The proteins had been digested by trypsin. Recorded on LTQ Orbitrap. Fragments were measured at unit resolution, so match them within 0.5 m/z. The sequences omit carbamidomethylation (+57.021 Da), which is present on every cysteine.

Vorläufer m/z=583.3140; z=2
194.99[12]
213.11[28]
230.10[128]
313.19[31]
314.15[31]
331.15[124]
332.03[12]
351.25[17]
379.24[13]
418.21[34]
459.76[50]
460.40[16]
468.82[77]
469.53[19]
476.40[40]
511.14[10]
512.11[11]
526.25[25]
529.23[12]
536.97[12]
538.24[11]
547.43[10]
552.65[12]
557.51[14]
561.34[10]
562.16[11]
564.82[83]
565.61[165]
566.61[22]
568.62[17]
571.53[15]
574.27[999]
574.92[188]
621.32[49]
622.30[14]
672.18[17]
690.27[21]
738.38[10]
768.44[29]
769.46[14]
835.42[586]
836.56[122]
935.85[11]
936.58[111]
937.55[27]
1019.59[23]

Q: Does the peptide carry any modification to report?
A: Yes. What should be reported: a heavy SILAC label on K10.

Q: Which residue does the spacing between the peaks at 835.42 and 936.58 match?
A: A residue mass of 101.05, that of threonine (T), matches the observed gap of 101.16.

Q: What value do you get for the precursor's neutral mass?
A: It is 1164.613 Da, since (m/z − 1.00728) × 2 gives that value.

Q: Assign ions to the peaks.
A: 476.40 is y4, 835.42 is y7, 418.21 is y7++, 936.58 is y8, 468.82 is y8++, 526.25 is y9++, 230.10 is b2, 331.15 is b3, 690.27 is b6, 459.76 is y8-H2O++, 213.11 is b2-NH3, 313.19 is b3-H2O, 314.15 is b3-NH3, 574.27 is prec-H2O++, 836.56 is y7 13C, 937.55 is y8 13C

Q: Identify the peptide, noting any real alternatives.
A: {"NDTPFDPILK[Label:13C(6)]": "confident"}